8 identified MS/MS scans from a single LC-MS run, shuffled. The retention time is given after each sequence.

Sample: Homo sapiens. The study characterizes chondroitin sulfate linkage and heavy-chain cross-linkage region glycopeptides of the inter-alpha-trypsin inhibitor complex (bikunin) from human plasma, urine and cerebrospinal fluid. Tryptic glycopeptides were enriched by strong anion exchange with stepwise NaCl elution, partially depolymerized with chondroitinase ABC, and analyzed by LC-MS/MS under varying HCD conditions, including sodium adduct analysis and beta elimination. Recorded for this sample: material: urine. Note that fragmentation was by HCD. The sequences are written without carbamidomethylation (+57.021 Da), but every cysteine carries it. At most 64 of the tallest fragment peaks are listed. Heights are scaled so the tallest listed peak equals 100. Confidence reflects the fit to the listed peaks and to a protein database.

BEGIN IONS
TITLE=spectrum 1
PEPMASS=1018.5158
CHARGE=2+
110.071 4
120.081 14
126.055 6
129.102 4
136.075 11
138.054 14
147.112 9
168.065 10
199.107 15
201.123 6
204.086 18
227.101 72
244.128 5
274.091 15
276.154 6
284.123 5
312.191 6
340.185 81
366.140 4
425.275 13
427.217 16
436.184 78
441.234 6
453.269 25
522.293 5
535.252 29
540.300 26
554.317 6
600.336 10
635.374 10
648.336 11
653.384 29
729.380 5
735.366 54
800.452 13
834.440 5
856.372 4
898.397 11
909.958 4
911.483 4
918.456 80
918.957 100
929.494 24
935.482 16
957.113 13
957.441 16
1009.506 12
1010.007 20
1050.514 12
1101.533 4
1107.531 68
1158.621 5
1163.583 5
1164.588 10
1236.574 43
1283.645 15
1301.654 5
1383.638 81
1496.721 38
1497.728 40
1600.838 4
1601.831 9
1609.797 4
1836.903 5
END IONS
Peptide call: VTPEIIFEGDTVSLVCEK
Est. probability: 0.99
Annotation:
imm(F) 120.08
y1-H2O 129.10
y1 147.11
TP internal 199.11
b2 201.12
PE internal 227.10
y2 276.15
PEI internal 340.19
b4 427.22
y3 436.18
TPEI internal 441.23
PEII internal 453.27
b5-H2O 522.29
y4 535.25
b5 540.30
PEIIF internal 600.34
b6-H2O 635.37
y5 648.34
b6 653.38
PEIIFE internal 729.38
y6 735.37
b7 800.45
y7 834.44
b8-H2O 911.48
y16²⁺ 918.46
y16²⁺+i 918.96
b8 929.49
y8 935.48
prec-H2O²⁺ 1009.51
prec-NH3²⁺ 1010.01
y9 1050.51
b10 1101.53
y10 1107.53
y11 1236.57
b12-H2O 1283.65
b12 1301.65
y12 1383.64
y13 1496.72
y13+i 1497.73
b15 1600.84
y14 1609.80
tR = 51.5 min

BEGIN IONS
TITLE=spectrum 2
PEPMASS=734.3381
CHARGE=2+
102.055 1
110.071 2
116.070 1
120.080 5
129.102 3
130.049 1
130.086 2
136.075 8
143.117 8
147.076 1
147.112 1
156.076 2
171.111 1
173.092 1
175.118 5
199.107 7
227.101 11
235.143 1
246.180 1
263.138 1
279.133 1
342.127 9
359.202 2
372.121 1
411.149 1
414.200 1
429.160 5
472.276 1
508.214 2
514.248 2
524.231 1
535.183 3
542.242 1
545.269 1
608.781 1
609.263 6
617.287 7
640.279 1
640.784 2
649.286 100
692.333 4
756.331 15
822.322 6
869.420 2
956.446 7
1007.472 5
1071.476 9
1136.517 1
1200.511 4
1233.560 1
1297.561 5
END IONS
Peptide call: GIPEDSIFTM(ox)ADR
Est. probability: 0.99
Annotation:
imm(E) 102.06
imm(F) 120.08
a2 143.12
b2 171.11
y1 175.12
PE-CO internal 199.11
PE internal 227.10
PED internal 342.13
PEDS internal 429.16
y4 508.21
PEDSI internal 542.24
y5 609.26
y11-CH4SO²⁺ 617.29
y11-H2O²⁺ 640.28
y11-H2O²⁺+i 640.78
y11²⁺ 649.29
y6-CH4SO 692.33
y6 756.33
y7 869.42
y8 956.45
y9-CH4SO 1007.47
y9 1071.48
y10-CH4SO 1136.52
y10 1200.51
y11-CH4SO 1233.56
y11 1297.56
tR = 38.9 min

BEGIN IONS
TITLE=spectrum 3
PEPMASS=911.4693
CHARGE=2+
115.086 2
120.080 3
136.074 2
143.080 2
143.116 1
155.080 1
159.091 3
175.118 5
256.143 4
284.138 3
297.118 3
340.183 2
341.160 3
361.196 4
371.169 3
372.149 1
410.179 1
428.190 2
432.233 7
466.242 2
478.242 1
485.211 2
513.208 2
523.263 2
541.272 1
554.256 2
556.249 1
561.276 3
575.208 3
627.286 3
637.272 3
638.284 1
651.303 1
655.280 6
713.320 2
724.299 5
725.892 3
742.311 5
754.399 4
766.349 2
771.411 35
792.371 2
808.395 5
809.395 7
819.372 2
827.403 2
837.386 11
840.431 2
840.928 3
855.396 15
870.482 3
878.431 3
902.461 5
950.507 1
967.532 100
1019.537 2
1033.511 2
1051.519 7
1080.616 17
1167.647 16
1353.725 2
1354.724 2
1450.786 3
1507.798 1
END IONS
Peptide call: AAGDGPWSLPVPLEAWR
Est. probability: 0.99
Annotation:
a2 115.09
b2 143.08
GP internal 155.08
imm(W) 159.09
y1 175.12
PW-CO internal 256.14
PW internal 284.14
b4-H2O 297.12
PLE internal 340.18
GPW internal 341.16
y2 361.20
PWS internal 371.17
b5 372.15
GPWS internal 428.19
y3 432.23
y4 561.28
a7 627.29
b7-H2O 637.27
b7 655.28
b8-H2O 724.30
y12²⁺ 725.89
b8 742.31
y13²⁺ 754.40
y6 771.41
a9 827.40
b9-H2O 837.39
y15²⁺ 840.43
y15²⁺+i 840.93
b9 855.40
y7 870.48
prec-H2O²⁺ 902.46
y8-NH3 950.51
y8 967.53
b11-H2O 1033.51
b11 1051.52
y9 1080.62
y10 1167.65
y11 1353.73
y11+i 1354.72
y12 1450.79
y13 1507.80
tR = 58.4 min

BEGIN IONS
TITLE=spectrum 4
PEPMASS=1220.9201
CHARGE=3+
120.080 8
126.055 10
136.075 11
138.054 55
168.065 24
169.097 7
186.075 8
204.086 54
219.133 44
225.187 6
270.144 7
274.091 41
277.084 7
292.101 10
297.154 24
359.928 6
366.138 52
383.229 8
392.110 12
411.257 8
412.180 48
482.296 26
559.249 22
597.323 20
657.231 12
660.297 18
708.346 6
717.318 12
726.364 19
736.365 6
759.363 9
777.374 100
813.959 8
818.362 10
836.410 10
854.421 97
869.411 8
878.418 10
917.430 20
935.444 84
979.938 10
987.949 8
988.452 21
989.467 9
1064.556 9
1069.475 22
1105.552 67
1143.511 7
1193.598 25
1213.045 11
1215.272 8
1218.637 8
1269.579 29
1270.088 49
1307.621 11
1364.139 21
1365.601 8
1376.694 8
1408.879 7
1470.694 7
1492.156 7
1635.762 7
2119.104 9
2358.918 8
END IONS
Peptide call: APTLVDEQPLENYLDM(ox)EYFGTIGIGTPAQDFTV
Est. probability: 0.99
Annotation:
imm(F) 120.08
imm(Y) 136.08
b2 169.10
y2 219.13
b3 270.14
M(ox)E internal 277.08
PAQ internal 297.15
b4 383.23
DM(ox)E internal 392.11
PTLV internal 411.26
PAQD internal 412.18
b5 482.30
PAQDF internal 559.25
b6 597.32
PAQDFT internal 660.30
b7-H2O 708.35
b7 726.36
y7-H2O 759.36
y7 777.37
b8-H2O 836.41
b8 854.42
y8 878.42
y9-H2O 917.43
y9 935.44
b10 1064.56
y11 1105.55
b11 1193.60
y12 1218.64
y14 1376.69
b13 1470.69
tR = 67.4 min

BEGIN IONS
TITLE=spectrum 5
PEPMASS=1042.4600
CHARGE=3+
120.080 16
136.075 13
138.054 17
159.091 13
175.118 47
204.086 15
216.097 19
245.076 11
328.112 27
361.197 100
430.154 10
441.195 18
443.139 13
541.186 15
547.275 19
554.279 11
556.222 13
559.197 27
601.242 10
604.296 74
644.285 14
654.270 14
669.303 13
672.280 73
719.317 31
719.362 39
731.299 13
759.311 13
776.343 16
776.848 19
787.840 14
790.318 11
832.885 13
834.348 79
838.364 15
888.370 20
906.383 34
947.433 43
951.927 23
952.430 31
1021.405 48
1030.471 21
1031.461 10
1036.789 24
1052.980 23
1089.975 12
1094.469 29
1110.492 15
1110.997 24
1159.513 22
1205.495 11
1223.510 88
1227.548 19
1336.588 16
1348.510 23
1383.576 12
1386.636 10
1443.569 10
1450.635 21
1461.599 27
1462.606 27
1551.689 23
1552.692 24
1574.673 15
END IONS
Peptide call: AAGDDEISFDPDDIITNIEM(ox)IDDGWWR
Est. probability: 0.99
Annotation:
imm(F) 120.08
imm(W) 159.09
y1 175.12
TN internal 216.10
DE internal 245.08
DPD internal 328.11
y2 361.20
b5 430.15
PDDI internal 441.20
DPDD internal 443.14
b6-H2O 541.19
y3 547.28
PDDII internal 554.28
b6 559.20
y4 604.30
a7 644.29
b7-H2O 654.27
b7 672.28
y5 719.32
b8 759.31
y12²⁺ 776.34
y12²⁺+i 776.85
y13²⁺ 832.89
y6 834.35
b9-H2O 888.37
b9 906.38
y7 947.43
b10 1021.41
y8-CH4SO 1030.47
prec-NH3³⁺ 1036.79
y17²⁺ 1052.98
y8 1094.47
y18²⁺ 1110.49
y18²⁺+i 1111.00
y9-CH4SO 1159.51
y9-H2O 1205.50
y9 1223.51
y20²⁺ 1227.55
y10 1336.59
b13 1348.51
y11-CH4SO 1386.64
y11 1450.64
b14 1461.60
b14+i 1462.61
y12 1551.69
y12+i 1552.69
b15 1574.67
tR = 69.5 min

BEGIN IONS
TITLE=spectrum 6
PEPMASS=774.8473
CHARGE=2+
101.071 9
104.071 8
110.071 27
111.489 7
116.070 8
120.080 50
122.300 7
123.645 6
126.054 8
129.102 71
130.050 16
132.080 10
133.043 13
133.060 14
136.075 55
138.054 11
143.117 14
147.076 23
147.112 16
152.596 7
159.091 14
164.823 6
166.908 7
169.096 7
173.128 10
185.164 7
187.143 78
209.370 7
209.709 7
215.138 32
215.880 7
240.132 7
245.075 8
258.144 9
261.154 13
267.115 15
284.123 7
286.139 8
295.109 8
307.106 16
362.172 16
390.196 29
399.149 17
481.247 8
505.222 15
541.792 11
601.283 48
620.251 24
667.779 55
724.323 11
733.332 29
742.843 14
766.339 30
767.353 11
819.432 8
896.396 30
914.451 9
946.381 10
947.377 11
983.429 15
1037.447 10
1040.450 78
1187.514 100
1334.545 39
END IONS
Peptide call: TLM(ox)FGSYLDDEKN
Est. probability: 0.99
Annotation:
imm(F) 120.08
y1 133.06
imm(Y) 136.08
a2 187.14
b2 215.14
EK-H2O internal 240.13
DE internal 245.08
EK internal 258.14
y2 261.15
M(ox)F-CO internal 267.12
M(ox)F internal 295.11
b3 362.17
y3 390.20
y4 505.22
y5 620.25
y11²⁺ 667.78
y12²⁺ 724.32
y6 733.33
prec-CH4SO²⁺ 742.84
y7 896.40
y8 983.43
y9 1040.45
y10 1187.51
y11 1334.55
tR = 40.0 min

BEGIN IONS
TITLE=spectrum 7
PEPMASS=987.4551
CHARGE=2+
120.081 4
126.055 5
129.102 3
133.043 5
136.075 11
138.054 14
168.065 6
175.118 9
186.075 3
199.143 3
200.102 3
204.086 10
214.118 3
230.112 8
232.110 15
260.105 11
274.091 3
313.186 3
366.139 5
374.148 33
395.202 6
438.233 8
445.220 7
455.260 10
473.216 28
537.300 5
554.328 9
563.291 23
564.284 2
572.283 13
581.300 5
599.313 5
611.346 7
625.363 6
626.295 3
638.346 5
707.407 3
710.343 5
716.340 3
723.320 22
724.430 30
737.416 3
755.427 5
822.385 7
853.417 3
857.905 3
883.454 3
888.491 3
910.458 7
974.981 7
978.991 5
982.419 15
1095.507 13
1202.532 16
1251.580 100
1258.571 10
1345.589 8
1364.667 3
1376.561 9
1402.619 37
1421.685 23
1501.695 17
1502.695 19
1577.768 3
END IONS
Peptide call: CVNVVGSYLCVCPAGYR
Est. probability: 0.99
Annotation:
a1 133.04
imm(Y) 136.08
y1 175.12
VV internal 199.14
VN internal 214.12
a2 232.11
b2 260.11
VNV internal 313.19
b3 374.15
y3 395.20
a4 445.22
b4 473.22
y5 563.29
b5 572.28
b7 716.34
y6 723.32
y7 822.39
y15²⁺ 857.91
y8 982.42
y9 1095.51
b11 1251.58
y10 1258.57
y11 1345.59
y12 1402.62
y13 1501.70
y13+i 1502.70
tR = 44.2 min

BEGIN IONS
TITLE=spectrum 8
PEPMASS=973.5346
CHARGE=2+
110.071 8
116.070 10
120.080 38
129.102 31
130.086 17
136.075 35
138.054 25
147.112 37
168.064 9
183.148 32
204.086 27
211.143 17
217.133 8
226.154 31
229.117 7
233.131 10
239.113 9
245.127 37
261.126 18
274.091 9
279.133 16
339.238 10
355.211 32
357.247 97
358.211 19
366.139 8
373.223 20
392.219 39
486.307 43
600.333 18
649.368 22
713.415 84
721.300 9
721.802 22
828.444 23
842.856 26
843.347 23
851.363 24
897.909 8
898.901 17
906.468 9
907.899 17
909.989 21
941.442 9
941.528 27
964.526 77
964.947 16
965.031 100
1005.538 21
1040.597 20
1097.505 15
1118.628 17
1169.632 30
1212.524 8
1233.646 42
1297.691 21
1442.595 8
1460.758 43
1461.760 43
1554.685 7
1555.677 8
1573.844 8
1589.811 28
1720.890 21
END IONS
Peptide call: KPFIYQEVIDLGGEPIK
Est. probability: 0.98
Annotation:
imm(F) 120.08
y1-H2O 129.10
y1-NH3 130.09
imm(Y) 136.08
y1 147.11
PI-CO internal 183.15
PI internal 211.14
PF-CO internal 217.13
b2 226.15
EV internal 229.12
PF internal 245.13
y3-H2O 339.24
b3-H2O 355.21
y3 357.25
PFI internal 358.21
b3 373.22
b4 486.31
y6 600.33
b5 649.37
y7 713.42
y8 828.44
b7 906.47
y9 941.53
prec-H2O²⁺ 964.53
prec-H2O²⁺+i 965.03
b8 1005.54
y10 1040.60
b9 1118.63
y11 1169.63
b10 1233.65
y12 1297.69
b13 1460.76
b13+i 1461.76
y14 1573.84
b14 1589.81
y15 1720.89
tR = 48.8 min